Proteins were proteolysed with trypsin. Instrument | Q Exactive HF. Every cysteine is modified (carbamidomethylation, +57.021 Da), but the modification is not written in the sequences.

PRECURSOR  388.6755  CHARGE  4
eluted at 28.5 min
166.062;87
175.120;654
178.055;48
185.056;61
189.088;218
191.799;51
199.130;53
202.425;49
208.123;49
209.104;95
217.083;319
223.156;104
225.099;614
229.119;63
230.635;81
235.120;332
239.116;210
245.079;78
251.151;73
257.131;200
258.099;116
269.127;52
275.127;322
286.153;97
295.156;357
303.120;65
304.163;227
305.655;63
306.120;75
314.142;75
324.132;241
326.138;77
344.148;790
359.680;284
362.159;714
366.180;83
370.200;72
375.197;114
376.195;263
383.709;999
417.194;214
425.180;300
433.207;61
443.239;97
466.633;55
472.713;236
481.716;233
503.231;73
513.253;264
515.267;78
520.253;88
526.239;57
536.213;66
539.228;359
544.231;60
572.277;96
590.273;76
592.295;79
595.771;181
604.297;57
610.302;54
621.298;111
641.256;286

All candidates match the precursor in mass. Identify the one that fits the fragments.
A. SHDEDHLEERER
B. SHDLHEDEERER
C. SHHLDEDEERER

The answer is C.

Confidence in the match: high, 99%
Identified fragments: 175.120 (y1) | 304.163 (y2) | 230.635 (y3²⁺) | 295.156 (y4²⁺) | 359.680 (y5²⁺) | 417.194 (y6²⁺) | 481.716 (y7²⁺) | 539.228 (y8²⁺) | 595.771 (y9²⁺) | 225.099 (b2) | 362.159 (b3) | 590.273 (b5) | 286.153 (y2-H2O) | 443.239 (y3-NH3) | 572.277 (y4-NH3) | 472.713 (y7-H2O²⁺) | 344.148 (b3-H2O) | 229.119 (b4-H2O²⁺) | 217.083 (int(DE-CO)) | 223.156 (int(HL-CO)) | 245.079 (int(DE)) | 251.151 (int(HL)) | 275.127 (int(HH)) | 366.180 (int(HLD))